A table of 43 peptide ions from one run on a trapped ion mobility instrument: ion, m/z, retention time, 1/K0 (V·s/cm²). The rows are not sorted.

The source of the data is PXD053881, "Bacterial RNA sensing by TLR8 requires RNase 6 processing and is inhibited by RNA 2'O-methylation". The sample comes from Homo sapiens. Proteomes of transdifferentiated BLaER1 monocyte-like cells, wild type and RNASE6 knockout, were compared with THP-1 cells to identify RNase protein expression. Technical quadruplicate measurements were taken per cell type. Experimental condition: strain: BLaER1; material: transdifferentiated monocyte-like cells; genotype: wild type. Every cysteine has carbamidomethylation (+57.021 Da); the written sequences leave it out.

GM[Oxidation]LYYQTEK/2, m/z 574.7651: 28.3 min, 1/K0 0.883
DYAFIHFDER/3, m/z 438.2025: 62.8 min, 1/K0 0.759
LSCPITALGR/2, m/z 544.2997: 43.1 min, 1/K0 0.877
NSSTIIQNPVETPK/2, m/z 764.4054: 39.1 min, 1/K0 1.053
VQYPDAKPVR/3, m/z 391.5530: 13.1 min, 1/K0 0.757
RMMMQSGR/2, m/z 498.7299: 6.5 min, 1/K0 0.807
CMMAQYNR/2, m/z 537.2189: 15.0 min, 1/K0 0.851
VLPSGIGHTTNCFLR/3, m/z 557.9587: 49.7 min, 1/K0 0.822
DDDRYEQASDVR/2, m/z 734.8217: 11.9 min, 1/K0 0.975
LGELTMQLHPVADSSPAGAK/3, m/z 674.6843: 53.6 min, 1/K0 0.870
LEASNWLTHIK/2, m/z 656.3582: 54.1 min, 1/K0 0.973
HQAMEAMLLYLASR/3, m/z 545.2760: 80.4 min, 1/K0 0.857
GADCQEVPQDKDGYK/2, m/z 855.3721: 10.4 min, 1/K0 1.052
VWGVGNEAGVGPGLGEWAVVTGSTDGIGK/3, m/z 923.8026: 86.6 min, 1/K0 0.996
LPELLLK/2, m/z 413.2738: 59.1 min, 1/K0 0.770
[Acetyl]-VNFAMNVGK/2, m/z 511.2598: 56.5 min, 1/K0 0.825
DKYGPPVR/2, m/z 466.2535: 9.8 min, 1/K0 0.799
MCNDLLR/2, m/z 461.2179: 24.5 min, 1/K0 0.819
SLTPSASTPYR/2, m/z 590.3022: 24.2 min, 1/K0 0.879
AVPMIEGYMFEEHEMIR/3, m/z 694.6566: 76.0 min, 1/K0 0.906
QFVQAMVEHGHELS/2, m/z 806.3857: 42.9 min, 1/K0 1.042
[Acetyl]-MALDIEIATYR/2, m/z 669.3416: 82.5 min, 1/K0 0.988
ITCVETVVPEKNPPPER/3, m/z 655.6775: 31.4 min, 1/K0 0.859
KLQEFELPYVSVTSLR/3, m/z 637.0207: 77.5 min, 1/K0 0.913
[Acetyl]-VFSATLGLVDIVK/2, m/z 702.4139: 93.7 min, 1/K0 1.033
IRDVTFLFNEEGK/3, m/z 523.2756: 60.5 min, 1/K0 0.799
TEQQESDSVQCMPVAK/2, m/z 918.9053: 25.4 min, 1/K0 1.091
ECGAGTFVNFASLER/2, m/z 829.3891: 71.7 min, 1/K0 1.063
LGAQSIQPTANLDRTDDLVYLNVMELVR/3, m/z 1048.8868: 89.5 min, 1/K0 1.065
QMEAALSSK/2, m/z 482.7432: 11.6 min, 1/K0 0.840
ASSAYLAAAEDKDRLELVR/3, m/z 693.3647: 50.9 min, 1/K0 0.938
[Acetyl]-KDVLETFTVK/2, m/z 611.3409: 57.9 min, 1/K0 0.896
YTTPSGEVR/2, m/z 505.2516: 11.9 min, 1/K0 0.838
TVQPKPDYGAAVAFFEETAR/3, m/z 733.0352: 77.1 min, 1/K0 0.883
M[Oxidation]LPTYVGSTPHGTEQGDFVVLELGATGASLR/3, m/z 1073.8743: 82.7 min, 1/K0 1.118
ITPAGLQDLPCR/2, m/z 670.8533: 48.9 min, 1/K0 0.931
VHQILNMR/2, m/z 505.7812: 16.8 min, 1/K0 0.852
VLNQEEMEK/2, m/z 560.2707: 12.6 min, 1/K0 0.881
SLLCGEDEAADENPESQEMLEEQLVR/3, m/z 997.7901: 75.5 min, 1/K0 1.023
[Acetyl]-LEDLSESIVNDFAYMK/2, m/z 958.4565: 91.5 min, 1/K0 1.127
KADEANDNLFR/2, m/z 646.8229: 16.9 min, 1/K0 0.927
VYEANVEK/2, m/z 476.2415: 9.1 min, 1/K0 0.840
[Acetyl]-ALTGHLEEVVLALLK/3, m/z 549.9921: 94.7 min, 1/K0 0.826